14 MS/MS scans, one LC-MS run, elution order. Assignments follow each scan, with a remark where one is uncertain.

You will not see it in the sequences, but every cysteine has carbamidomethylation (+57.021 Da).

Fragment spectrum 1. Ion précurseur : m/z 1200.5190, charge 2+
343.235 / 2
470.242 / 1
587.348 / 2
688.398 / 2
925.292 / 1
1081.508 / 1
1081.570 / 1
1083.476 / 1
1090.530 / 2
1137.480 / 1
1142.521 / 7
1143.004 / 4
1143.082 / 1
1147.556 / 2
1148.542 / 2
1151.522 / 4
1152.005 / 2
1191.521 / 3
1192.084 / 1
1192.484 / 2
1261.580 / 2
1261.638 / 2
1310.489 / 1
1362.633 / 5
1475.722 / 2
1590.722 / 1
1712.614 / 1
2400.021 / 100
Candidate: FSSS[Phospho]SSFDLTNGGSEETPFPVK (prob. 20%); FSSSSS[Phospho]FDLTNGGSEETPFPVK (prob. 20%); FSSSS[Phospho]SFDLTNGGSEETPFPVK (prob. 20%); FSS[Phospho]SSSFDLTNGGSEETPFPVK (prob. 15%)
These differ only in where the modification sits.
Observed mass: 2399.023 Da
Identified fragments under the best match: 343.235 is y3 | 587.348 is y5 | 688.398 is y6 | 925.292 is b8 | 1083.476 is y20^2 | 1090.530 is y10 | 1147.556 is y11 | 1151.522 is parent-H3PO4^2 | 1191.521 is parent-H2O^2 | 1261.580 is y12 | 1310.489 is b12 | 1362.633 is y13 | 1475.722 is y14 | 1712.614 is b16 | 2400.021 is parent

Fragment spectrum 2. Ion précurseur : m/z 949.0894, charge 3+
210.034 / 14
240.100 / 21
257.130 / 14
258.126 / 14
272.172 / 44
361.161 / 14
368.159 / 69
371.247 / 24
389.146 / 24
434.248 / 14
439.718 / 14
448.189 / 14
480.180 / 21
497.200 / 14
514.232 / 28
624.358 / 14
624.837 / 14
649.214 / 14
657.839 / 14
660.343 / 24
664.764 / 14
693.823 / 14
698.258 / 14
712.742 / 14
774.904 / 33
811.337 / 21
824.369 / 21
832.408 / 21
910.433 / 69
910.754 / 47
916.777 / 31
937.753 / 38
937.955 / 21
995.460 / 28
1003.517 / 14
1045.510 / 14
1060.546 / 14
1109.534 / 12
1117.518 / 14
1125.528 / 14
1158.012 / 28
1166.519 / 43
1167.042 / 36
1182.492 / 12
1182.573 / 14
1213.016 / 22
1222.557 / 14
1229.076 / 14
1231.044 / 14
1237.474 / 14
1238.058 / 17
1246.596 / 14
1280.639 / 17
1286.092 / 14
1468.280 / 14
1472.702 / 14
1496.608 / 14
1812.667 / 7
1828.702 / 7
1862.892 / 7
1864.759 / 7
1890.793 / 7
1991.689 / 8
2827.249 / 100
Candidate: QQQENNNDLDSFFNSVSRPSS[Phospho]VPR (prob. 55%); QQQENNNDLDSFFNSVSRPS[Phospho]SVPR (prob. 35%); QQQENNNDLDSFFNSVS[Phospho]RPSSVPR (prob. 10%)
These differ only in where the modification sits.
Observed mass: 2844.246 Da
Identified fragments under the best match: 240.100 is b2-NH3 | 272.172 is y2 | 368.159 is b3-NH3 | 371.247 is y3 | 434.248 is y8-H3PO4^2 | 439.718 is y7^2 | 497.200 is b4-NH3 | 514.232 is b4 | 624.358 is y6-H3PO4 | 657.839 is y12-H3PO4^2 | 774.904 is y14-H3PO4^2 | 832.408 is y15-H3PO4^2 | 937.955 is y16^2 | 995.460 is y17^2 | 1117.518 is y20-H3PO4^2 | 1158.012 is y20-NH3^2 | 1166.519 is y20^2 | 1231.044 is y21^2 | 1286.092 is y22-H2O^2

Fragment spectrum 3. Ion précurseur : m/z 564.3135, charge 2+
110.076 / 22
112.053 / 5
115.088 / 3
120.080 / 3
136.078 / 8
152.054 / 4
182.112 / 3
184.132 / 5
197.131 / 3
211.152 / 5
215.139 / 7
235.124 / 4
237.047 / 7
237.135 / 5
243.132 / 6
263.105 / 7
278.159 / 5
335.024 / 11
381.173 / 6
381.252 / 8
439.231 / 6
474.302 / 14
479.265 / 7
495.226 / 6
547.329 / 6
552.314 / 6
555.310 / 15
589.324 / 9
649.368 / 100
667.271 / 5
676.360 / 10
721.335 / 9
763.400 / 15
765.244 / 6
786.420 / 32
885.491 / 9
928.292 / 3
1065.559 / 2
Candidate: ELVHPIYTR (prob. 99%)
PTMs: none | Precursor error: -0.9 ppm | Bonds covered: 5 of 8 | Organism: Arabidopsis thaliana | Observed mass: 1126.612 Da | Residues whose order the peaks leave open: E1-L2, Y7-R9
Identified fragments: 136.078 is immonium Y | 215.139 is a2 | 237.135 is internal VH | 243.132 is b2 | 439.231 is y3 | 479.265 is b4 | 552.314 is y4 | 555.310 is parent-H2O^2 | 649.368 is y5 | 786.420 is y6 | 885.491 is y7

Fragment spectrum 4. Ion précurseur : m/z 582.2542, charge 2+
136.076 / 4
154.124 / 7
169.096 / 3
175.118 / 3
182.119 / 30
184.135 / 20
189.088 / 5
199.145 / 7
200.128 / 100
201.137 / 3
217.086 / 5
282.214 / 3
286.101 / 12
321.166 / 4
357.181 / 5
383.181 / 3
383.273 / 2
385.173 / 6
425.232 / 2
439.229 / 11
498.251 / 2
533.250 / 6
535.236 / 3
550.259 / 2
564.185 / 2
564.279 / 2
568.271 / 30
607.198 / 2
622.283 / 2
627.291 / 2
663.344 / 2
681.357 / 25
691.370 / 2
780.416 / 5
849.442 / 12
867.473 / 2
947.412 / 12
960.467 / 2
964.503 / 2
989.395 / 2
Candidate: SES[Phospho]VIETYR (prob. 99%)
PTMs: phosphorylation on S3 | Precursor error: +2.7 ppm | Bonds covered: 6 of 8 | Observed mass: 1162.494 Da | Residues whose order the peaks leave open: S1-E2, T7-Y8
Identified fragments: 136.076 is immonium Y | 175.118 is y1 | 189.088 is a2 | 217.086 is b2 | 286.101 is b3-H3PO4 | 385.173 is b4-H3PO4 | 425.232 is y7-H3PO4^2 | 439.229 is y3 | 498.251 is b5-H3PO4 | 550.259 is y4-H2O | 568.271 is y4 | 627.291 is b6-H3PO4 | 663.344 is y5-H2O | 681.357 is y5 | 780.416 is y6 | 849.442 is y7-H3PO4 | 947.412 is y7 | 989.395 is b8

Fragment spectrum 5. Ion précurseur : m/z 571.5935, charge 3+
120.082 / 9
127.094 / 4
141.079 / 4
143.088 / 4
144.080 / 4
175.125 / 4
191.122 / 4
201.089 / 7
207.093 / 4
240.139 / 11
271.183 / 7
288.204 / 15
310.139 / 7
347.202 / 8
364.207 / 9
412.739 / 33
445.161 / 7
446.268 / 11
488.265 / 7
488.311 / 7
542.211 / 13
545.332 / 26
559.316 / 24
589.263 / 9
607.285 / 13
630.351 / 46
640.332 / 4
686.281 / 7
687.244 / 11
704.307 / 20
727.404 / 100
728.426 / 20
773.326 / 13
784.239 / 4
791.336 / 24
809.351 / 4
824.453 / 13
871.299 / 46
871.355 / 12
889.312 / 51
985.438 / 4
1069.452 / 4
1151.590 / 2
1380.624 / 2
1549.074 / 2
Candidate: TRS[Phospho]FDDSPPAAAELR (prob. 55%); T[Phospho]RSFDDSPPAAAELR (prob. 45%)
These differ only in where the modification sits.
Observed mass: 1711.759 Da
Identified fragments under the best match: 120.082 is immonium F | 288.204 is y2 | 364.207 is y7^2 | 412.739 is y8^2 | 445.161 is b7^2 | 542.211 is b9^2 | 559.316 is y5 | 589.263 is b5-H3PO4 | 630.351 is y6 | 687.244 is b5 | 704.307 is b6-H3PO4 | 727.404 is y7 | 791.336 is b7-H3PO4 | 824.453 is y8 | 871.299 is b7-H2O | 889.312 is b7 | 985.438 is b9-H3PO4

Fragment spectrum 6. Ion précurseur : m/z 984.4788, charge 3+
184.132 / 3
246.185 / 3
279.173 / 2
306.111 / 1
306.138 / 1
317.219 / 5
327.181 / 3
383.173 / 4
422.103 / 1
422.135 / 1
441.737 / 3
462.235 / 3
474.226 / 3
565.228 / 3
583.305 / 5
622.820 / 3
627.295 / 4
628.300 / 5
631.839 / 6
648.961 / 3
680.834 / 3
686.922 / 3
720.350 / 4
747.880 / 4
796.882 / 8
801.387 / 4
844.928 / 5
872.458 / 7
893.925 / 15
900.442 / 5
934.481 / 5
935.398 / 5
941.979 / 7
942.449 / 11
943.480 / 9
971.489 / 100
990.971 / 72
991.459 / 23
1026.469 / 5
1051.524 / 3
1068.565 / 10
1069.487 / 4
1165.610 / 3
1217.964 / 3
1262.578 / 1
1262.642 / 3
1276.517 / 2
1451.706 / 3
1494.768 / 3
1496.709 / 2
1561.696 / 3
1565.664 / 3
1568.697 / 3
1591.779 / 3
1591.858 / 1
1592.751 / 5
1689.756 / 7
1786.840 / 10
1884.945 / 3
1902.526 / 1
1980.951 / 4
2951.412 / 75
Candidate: RVDAGGASSVAPPPPPPTNVES[Phospho]GGEEVAVK (prob. 85%)
PTMs: phosphorylation on S22 | Precursor error: +2.4 ppm | Bonds covered: 10 of 29 | Observed mass: 2950.415 Da | Residues whose order the peaks leave open: R1-S9, P16-V20, E21-V27, V29-K30
Identified fragments: 246.185 is y2 | 317.219 is y3 | 583.305 is b13^2 | 622.820 is b14-H2O^2 | 631.839 is b14^2 | 747.880 is y15-H3PO4^2 | 801.387 is b9 | 844.928 is y17-H3PO4^2 | 872.458 is a10 | 893.925 is y17^2 | 900.442 is b10 | 934.481 is b20^2 | 941.979 is y19-H3PO4^2 | 942.449 is y18^2 | 971.489 is b11 | 990.971 is y19^2 | 1026.469 is y20^2 | 1051.524 is b12-NH3 | 1165.610 is b13 | 1262.642 is b14 | 1494.768 is y15-H3PO4 | 1591.779 is y16-H3PO4 | 1592.751 is y15 | 1689.756 is y16 | 1786.840 is y17 | 1980.951 is y19 | 2951.412 is parent

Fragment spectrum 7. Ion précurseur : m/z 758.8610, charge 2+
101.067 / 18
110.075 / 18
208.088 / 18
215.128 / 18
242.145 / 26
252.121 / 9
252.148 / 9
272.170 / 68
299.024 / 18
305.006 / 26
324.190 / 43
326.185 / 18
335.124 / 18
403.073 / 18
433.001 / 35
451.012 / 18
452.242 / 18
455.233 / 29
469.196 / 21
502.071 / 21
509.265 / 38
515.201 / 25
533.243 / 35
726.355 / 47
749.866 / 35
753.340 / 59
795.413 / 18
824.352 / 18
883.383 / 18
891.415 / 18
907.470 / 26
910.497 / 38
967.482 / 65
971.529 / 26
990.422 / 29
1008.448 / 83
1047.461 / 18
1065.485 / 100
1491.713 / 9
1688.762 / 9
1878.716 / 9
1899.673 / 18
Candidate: [Gln->pyro-Glu]-QVLQGPSATVNS[Phospho]PR (prob. 98%)
PTMs: cyclisation to pyroglutamate on the N-terminus and phosphorylation on S12 | Precursor error: -0.5 ppm | Bonds covered: 6 of 13 | Observed mass: 1515.707 Da | Residues whose order the peaks leave open: Q1-L3, P6-S7, T9-S12, P13-R14
Identified fragments: 272.170 is y2 | 324.190 is b3 | 452.242 is b4 | 455.233 is y4-H3PO4 | 509.265 is b5 | 533.243 is y10^2 | 749.866 is parent-H2O^2 | 753.340 is y6 | 824.352 is y7 | 967.482 is y10-H3PO4 | 990.422 is y9-H2O | 1008.448 is y9 | 1047.461 is y10-H2O | 1065.485 is y10

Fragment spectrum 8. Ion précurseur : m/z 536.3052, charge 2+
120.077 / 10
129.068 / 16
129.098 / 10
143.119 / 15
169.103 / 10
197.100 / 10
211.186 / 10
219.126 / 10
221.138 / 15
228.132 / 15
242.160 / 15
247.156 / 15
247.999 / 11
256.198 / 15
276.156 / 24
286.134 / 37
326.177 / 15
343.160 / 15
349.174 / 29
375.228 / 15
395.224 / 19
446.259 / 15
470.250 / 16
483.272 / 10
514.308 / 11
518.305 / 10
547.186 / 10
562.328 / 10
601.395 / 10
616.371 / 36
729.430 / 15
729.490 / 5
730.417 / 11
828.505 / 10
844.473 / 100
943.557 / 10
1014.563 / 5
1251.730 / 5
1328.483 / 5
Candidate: GAVDLGIAVEK (prob. 99%)
PTMs: none | Precursor error: -1.2 ppm | Bonds covered: 8 of 10 | Observed mass: 1070.596 Da | Residues whose order the peaks leave open: G6-I7, E10-K11
Identified fragments: 129.068 is b2 | 228.132 is b3 | 276.156 is y2 | 343.160 is b4 | 375.228 is y3 | 446.259 is y4 | 616.371 is y6 | 844.473 is y8 | 943.557 is y9 | 1014.563 is y10

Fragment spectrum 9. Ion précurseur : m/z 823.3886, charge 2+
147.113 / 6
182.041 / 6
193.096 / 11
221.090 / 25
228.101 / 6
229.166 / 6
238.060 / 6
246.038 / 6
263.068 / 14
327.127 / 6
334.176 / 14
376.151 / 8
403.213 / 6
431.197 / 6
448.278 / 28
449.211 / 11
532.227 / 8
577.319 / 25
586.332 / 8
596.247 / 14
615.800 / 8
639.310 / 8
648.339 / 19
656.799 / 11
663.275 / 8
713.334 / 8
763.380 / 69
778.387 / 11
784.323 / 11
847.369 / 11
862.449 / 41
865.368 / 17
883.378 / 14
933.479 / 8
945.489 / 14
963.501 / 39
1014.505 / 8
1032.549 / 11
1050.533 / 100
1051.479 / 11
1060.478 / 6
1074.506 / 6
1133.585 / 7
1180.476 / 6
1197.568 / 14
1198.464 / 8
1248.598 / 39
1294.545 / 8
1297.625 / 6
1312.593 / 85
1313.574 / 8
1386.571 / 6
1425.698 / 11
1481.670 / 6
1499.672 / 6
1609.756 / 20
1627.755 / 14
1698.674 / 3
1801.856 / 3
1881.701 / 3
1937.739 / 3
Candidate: GYIDM[Oxidation]STVDAETSLK (prob. 99%)
PTMs: oxidation on M5 | Precursor error: +4.5 ppm | Bonds covered: 11 of 14 | Observed mass: 1644.763 Da | Residues whose order the peaks leave open: G1-Y2, D9-A10, T12-S13
Identified fragments: 147.113 is y1 | 193.096 is a2 | 221.090 is b2 | 263.068 is internal DM[Oxidation] | 334.176 is b3 | 376.151 is internal IDM[Oxidation] | 431.197 is b4-H2O | 448.278 is y4 | 449.211 is b4 | 577.319 is y5 | 596.247 is b5 | 656.799 is y12^2 | 713.334 is y13^2 | 763.380 is y7 | 784.323 is b7 | 862.449 is y8 | 865.368 is b8-H2O | 883.378 is b8 | 945.489 is y9-H2O | 963.501 is y9 | 1050.533 is y10 | 1180.476 is b11-H2O | 1197.568 is y11 | 1248.598 is y12-CH4SO | 1312.593 is y12 | 1386.571 is b13 | 1425.698 is y13 | 1481.670 is b14-H2O | 1499.672 is b14

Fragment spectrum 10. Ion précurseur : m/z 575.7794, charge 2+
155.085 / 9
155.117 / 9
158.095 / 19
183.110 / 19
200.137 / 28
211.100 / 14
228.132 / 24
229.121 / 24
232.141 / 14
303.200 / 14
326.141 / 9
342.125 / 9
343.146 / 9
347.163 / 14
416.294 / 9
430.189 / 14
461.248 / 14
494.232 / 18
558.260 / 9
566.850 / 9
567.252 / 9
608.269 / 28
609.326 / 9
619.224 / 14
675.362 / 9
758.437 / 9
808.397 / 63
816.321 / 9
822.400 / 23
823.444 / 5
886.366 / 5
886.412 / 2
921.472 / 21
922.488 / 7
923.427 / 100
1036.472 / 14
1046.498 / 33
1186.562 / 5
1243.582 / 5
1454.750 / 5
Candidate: NLDSLNFDGR (prob. 99%)
PTMs: none | Precursor error: +2.4 ppm | Bonds covered: 7 of 9 | Observed mass: 1149.544 Da | Residues whose order the peaks leave open: N1-L2, G9-R10
Identified fragments: 158.095 is y1-NH3 | 200.137 is a2 | 228.132 is b2 | 232.141 is y2 | 326.141 is b3-NH3 | 347.163 is y3 | 430.189 is b4 | 494.232 is y4 | 567.252 is parent-NH3^2 | 608.269 is y5 | 808.397 is y7 | 923.427 is y8

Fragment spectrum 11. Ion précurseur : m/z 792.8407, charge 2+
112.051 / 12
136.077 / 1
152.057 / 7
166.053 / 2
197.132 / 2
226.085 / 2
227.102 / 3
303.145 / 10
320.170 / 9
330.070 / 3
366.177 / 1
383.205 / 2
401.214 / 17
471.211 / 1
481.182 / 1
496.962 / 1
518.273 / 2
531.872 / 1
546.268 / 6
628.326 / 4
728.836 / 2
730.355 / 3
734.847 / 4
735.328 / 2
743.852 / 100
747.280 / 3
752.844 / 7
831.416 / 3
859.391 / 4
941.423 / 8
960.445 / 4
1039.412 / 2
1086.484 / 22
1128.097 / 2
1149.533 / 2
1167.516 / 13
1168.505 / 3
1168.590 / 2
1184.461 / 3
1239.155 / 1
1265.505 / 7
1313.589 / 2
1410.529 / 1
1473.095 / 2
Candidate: YRPEPSETGS[Phospho]PER (prob. 98%)
PTMs: phosphorylation on S10 | Precursor error: +3.2 ppm | Bonds covered: 6 of 12 | Observed mass: 1583.667 Da | Residues whose order the peaks leave open: Y1-R2, P3-E4, P5-S6, G9-S10, P11-R13
Identified fragments: 136.077 is immonium Y | 227.102 is internal PE | 303.145 is b2-NH3 | 320.170 is b2 | 383.205 is y3-H2O | 401.214 is y3 | 471.211 is y9-H3PO4^2 | 518.273 is a4 | 546.268 is b4 | 730.355 is b6 | 743.852 is parent-H3PO4^2 | 859.391 is b7 | 941.423 is y9-H3PO4 | 960.445 is b8 | 1039.412 is y9 | 1086.484 is b10-H3PO4 | 1167.516 is y11-H3PO4 | 1184.461 is b10 | 1265.505 is y11

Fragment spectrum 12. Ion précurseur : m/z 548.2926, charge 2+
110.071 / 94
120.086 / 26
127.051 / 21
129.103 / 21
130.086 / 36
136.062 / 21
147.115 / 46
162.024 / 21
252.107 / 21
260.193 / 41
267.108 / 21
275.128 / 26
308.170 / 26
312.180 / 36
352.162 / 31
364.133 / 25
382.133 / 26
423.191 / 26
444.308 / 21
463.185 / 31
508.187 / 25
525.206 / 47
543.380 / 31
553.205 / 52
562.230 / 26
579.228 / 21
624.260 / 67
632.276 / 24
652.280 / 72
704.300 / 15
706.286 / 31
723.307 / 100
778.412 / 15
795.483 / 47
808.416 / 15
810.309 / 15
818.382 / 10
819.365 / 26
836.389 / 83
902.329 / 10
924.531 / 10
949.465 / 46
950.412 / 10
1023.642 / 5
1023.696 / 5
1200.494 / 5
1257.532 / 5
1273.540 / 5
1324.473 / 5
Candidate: GNEDHVAIIK (prob. 99%)
PTMs: none | Precursor error: -1.3 ppm | Bonds covered: 7 of 9 | Observed mass: 1094.571 Da | Residues whose order the peaks leave open: G1-N2, D4-H5
Identified fragments: 110.071 is immonium H | 129.103 is y1-H2O | 130.086 is y1-NH3 | 147.115 is y1 | 260.193 is y2 | 352.162 is internal DHV | 525.206 is a5 | 543.380 is y5 | 553.205 is b5 | 652.280 is b6 | 706.286 is b7-NH3 | 723.307 is b7 | 795.483 is y7 | 818.382 is b8-H2O | 819.365 is b8-NH3 | 836.389 is b8 | 924.531 is y8 | 949.465 is b9

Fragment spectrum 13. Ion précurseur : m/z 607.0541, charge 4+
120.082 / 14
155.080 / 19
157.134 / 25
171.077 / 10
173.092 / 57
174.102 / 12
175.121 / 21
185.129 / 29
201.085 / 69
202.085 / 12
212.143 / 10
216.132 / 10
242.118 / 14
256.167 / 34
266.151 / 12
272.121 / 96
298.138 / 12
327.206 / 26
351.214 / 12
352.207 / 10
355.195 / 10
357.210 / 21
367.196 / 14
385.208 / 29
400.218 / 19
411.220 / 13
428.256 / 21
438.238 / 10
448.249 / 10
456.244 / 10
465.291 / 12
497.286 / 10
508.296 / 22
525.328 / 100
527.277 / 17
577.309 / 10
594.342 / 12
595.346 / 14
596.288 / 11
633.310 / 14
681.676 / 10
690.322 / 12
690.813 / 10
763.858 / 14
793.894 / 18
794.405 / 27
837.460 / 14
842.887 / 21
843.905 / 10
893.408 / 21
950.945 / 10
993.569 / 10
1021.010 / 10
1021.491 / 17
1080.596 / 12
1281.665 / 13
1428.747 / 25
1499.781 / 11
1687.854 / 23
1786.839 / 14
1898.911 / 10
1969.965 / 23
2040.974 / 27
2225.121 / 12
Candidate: AEALAALTSAFNSSPSSKS[Phospho]PPRR (prob. 75%); AEALAALTSAFNSSPS[Phospho]SKSPPRR (prob. 10%); AEALAALTSAFNSSPSS[Phospho]KSPPRR (prob. 10%)
These differ only in where the modification sits.
Observed mass: 2424.187 Da
Identified fragments under the best match: 120.082 is immonium F | 157.134 is internal AL-CO | 173.092 is a2 | 175.121 is y1 | 185.129 is internal AL | 201.085 is b2 | 216.132 is internal SK | 256.167 is internal ALA | 272.121 is b3 | 351.214 is internal PPR | 357.210 is a4 | 367.196 is b4-H2O | 385.208 is b4 | 400.218 is internal PSSK | 438.238 is b5-H2O | 456.244 is b5 | 497.286 is y9-H3PO4^2 | 508.296 is y4-NH3 | 525.328 is y4 | 527.277 is b6 | 594.342 is y5-H3PO4 | 633.310 is y11^2 | 690.322 is y12^2 | 763.858 is y13^2 | 793.894 is y15-H3PO4^2 | 842.887 is y15^2 | 893.408 is y16^2 | 950.945 is b19^2 | 993.569 is y9-H3PO4 | 1021.010 is y19^2 | 1080.596 is y10-H3PO4 | 1281.665 is y12-H3PO4 | 1428.747 is y13-H3PO4 | 1499.781 is y14-H3PO4 | 1687.854 is y16-H3PO4 | 1898.911 is y17 | 1969.965 is y18 | 2040.974 is y19 | 2225.121 is y21

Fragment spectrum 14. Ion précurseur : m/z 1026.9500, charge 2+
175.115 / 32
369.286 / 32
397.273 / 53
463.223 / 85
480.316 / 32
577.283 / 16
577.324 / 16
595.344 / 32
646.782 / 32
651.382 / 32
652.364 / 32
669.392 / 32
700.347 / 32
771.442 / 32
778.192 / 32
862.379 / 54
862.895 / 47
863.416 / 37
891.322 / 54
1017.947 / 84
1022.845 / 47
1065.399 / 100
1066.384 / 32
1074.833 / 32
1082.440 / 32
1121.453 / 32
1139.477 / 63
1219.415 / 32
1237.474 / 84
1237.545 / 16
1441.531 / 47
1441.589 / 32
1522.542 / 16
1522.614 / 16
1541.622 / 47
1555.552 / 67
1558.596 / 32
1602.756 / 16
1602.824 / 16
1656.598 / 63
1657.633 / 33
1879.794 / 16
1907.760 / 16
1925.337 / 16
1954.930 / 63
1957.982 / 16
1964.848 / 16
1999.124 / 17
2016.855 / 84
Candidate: VLALTNGFGDSSS[Phospho]FNGSSGR (prob. 55%); VLALTNGFGDSS[Phospho]SFNGSSGR (prob. 15%); VLALTNGFGDS[Phospho]SSFNGSSGR (prob. 5%); VLALTNGFGDSSSFNGS[Phospho]SGR (prob. 5%)
These differ only in where the modification sits.
Observed mass: 2051.885 Da
Identified fragments under the best match: 175.115 is y1 | 369.286 is a4 | 397.273 is b4 | 463.223 is y5 | 480.316 is b5-H2O | 595.344 is b6-NH3 | 651.382 is b7-H2O | 652.364 is b7-NH3 | 669.392 is b7 | 891.322 is y8 | 1017.947 is parent-H2O^2 | 1065.399 is y10 | 1082.440 is y11-H3PO4 | 1139.477 is y12-H3PO4 | 1219.415 is y12-H2O | 1441.531 is y14 | 1555.552 is y15 | 1656.598 is y16

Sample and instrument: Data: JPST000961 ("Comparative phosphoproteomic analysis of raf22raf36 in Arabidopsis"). The sample originates from Arabidopsis thaliana. Digestion: trypsin. What were the spectra measured on? TripleTOF 5600.